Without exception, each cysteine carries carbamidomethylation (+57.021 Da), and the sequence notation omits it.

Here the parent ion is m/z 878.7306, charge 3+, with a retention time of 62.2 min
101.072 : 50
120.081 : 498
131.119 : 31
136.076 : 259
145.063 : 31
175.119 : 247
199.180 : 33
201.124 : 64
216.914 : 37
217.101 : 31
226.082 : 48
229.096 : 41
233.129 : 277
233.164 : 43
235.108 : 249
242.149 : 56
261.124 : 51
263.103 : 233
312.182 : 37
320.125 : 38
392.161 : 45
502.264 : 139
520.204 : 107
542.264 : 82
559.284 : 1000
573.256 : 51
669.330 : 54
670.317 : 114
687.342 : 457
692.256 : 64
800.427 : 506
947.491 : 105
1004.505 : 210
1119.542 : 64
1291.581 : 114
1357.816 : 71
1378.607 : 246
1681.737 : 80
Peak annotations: 175.119 = y1, 502.264 = y4, 559.284 = y5, 687.342 = y6, 800.427 = y7, 947.491 = y8, 1004.505 = y9, 1119.542 = y10, 1291.581 = y12, 1378.607 = y13, 263.103 = b2, 669.330 = y6-H2O, 670.317 = y6-NH3, 235.108 = a2, 233.129 = int. PY-CO, 242.149 = int. IQ, 261.124 = int. PY, 320.125 = int. DGF, 520.204 = int. PYSGD, 101.072 = immonium Q, 120.081 = immonium F, 136.076 = immonium Y
Putative IDs:
1. DFIQNNYTPYSGDDGFLQGPTER [99%]
Modified residues: none
Molecular formula: C116H164N30O41
Calculated monoisotopic mass: 2633.1670 Da
Precursor error: +1.1 ppm
Intensity explained: 87%
Backbone bonds with an ion: 11 of 22
Stretches of unproven order: D1-F2, I3-Y10, G12-D13, P20-E22

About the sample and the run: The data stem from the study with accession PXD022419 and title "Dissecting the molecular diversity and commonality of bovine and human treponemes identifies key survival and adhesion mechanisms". Experimental condition: organism: Treponema pedis; material: cell pellet. Peptides were generated by digestion with trypsin. The data come from Q Exactive.